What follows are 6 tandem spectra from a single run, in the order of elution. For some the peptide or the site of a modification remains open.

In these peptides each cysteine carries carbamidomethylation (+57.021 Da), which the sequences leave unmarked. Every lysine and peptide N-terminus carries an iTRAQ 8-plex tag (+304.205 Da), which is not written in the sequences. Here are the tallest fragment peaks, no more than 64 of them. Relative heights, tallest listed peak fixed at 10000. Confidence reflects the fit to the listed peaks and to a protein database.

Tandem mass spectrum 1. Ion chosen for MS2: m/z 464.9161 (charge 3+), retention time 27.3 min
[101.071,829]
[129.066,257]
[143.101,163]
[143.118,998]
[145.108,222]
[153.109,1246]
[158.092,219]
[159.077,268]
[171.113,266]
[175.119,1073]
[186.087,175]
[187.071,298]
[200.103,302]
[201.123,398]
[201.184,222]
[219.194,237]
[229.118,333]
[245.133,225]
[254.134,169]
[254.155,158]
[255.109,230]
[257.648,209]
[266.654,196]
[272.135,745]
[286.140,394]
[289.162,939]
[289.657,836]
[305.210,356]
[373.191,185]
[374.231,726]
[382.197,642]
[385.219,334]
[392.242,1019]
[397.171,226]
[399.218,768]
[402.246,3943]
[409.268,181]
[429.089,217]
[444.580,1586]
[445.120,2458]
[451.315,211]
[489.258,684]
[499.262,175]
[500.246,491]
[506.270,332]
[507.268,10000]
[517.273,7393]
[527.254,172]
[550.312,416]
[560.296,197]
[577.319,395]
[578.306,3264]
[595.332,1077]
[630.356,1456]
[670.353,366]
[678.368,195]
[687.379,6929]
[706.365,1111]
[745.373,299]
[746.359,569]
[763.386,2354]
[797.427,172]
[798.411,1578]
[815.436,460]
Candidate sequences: unknown
Observed mass: 1391.726 Da

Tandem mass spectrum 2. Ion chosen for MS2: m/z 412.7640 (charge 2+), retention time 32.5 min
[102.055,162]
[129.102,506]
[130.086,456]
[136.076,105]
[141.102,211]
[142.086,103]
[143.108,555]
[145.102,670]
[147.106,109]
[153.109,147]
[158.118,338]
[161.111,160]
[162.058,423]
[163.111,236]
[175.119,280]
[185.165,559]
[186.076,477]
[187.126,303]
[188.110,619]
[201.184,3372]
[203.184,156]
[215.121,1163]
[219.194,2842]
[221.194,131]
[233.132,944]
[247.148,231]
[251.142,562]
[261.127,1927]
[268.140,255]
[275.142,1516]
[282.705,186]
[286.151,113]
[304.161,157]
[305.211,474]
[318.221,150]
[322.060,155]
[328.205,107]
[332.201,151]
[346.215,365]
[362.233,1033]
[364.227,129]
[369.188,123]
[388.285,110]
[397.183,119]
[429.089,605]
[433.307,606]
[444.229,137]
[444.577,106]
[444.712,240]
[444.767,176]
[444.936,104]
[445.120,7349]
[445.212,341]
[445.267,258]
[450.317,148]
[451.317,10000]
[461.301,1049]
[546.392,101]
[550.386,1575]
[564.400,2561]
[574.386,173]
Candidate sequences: none found
Observed mass: 823.513 Da

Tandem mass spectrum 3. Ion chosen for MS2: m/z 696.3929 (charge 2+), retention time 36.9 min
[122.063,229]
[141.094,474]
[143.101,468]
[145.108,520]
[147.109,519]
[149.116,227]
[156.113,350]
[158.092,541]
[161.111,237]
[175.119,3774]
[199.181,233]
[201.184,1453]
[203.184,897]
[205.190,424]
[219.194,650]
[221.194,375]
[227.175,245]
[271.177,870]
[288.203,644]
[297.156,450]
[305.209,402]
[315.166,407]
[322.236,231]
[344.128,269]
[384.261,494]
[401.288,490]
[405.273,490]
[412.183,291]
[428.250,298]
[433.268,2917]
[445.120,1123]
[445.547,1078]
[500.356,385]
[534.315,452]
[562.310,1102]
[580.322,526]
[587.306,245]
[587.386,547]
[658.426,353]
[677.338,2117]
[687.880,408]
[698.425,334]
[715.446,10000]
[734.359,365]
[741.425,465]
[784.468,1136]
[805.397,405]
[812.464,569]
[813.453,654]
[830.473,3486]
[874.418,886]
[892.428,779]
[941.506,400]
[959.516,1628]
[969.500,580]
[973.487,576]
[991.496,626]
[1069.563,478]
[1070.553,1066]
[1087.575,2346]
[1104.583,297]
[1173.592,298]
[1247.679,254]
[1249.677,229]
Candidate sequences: {"QQPAGRAGFR": 0.60, "EQGESRILR": 0.15}
Observed mass: 1390.771 Da
Peak annotations (top candidate):
y1-NH3: 158.092
y1: 175.119
tag ion: 305.209
a1: 405.273
b1: 433.268
precursor-NH3++: 687.880
y9: 959.516

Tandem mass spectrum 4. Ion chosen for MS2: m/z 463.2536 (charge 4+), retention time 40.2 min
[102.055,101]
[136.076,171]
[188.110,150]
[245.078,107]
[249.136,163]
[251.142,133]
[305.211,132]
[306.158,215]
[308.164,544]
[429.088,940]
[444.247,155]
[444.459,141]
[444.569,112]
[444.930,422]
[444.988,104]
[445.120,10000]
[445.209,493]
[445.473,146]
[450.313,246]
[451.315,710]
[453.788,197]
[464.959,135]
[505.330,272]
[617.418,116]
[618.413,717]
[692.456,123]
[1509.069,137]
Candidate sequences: unknown
Observed mass: 1848.985 Da

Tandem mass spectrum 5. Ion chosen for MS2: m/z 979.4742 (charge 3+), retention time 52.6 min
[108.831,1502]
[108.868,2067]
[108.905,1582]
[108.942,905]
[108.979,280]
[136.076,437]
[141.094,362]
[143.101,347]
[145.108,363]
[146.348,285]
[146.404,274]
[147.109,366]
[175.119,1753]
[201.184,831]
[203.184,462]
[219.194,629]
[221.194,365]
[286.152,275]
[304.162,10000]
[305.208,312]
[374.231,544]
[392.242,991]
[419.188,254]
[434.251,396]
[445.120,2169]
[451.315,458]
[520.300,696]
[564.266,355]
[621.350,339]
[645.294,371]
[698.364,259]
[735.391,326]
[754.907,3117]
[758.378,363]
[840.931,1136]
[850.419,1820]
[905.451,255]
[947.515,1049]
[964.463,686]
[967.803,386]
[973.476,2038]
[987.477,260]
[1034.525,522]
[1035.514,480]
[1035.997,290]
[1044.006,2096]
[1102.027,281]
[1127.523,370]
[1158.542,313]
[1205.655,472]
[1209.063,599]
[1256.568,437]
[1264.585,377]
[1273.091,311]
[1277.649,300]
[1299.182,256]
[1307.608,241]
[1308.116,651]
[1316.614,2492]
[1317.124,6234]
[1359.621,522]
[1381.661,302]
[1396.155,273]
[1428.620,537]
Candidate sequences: none found
Observed mass: 2935.401 Da

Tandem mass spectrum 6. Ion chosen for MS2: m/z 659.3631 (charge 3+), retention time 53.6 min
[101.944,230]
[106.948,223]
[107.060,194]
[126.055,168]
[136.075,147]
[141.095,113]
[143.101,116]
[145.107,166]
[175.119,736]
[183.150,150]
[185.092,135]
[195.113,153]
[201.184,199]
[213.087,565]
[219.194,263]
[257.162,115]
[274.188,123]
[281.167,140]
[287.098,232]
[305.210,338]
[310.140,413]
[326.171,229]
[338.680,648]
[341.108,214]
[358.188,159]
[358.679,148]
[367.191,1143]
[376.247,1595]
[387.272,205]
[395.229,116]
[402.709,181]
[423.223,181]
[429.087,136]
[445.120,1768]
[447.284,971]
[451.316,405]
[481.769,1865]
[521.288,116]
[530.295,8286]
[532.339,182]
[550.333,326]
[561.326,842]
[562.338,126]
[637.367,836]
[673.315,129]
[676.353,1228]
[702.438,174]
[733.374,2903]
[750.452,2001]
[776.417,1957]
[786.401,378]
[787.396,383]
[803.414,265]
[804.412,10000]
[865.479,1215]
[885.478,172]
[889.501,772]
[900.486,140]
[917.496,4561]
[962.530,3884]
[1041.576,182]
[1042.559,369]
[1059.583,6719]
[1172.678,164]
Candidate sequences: {"AANNGALPPDLSYIVR selected as M+1": 0.90}
PTMs: only the fixed ones; Theoretical neutral mass: 1974.0841 Da; Bonds covered: 13 of 15; Observed mass: 1975.067 Da (M+1 peak)
Peak annotations:
imm Y: 136.075
y1: 175.119
int. PD-CO: 185.092
int. PP: 195.113
int. PD: 213.087
y2-NH3: 257.162
y2: 274.188
tag ion: 305.210
int. PPD: 310.140
int. PDL: 326.171
b1: 376.247
y3: 387.272
int. LPPD: 423.223
b2: 447.284
y8++: 481.769
y9-H2O++: 521.288
y9++: 530.295
y4: 550.333
b3: 561.326
b3 13C: 562.338
y5: 637.367
int. PPDLSY: 673.315
y6: 750.452
b6-NH3: 786.401
b6-NH3 13C: 787.396
y7: 865.479
y8: 962.530
y9-H2O: 1041.576
y9-NH3: 1042.559
y9: 1059.583
y10: 1172.678

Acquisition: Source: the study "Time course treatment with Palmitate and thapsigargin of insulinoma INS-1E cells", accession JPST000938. Origin (species): Rattus rattus. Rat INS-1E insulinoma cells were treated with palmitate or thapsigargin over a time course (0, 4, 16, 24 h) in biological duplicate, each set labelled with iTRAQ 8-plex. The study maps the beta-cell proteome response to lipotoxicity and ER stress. Experimental condition: material: INS-1E insulinoma cells; strain: INS-1E. The protein sample was treated with trypsin for digestion. Spectra were acquired by HCD fragmentation; the instrument was LTQ Orbitrap Velos.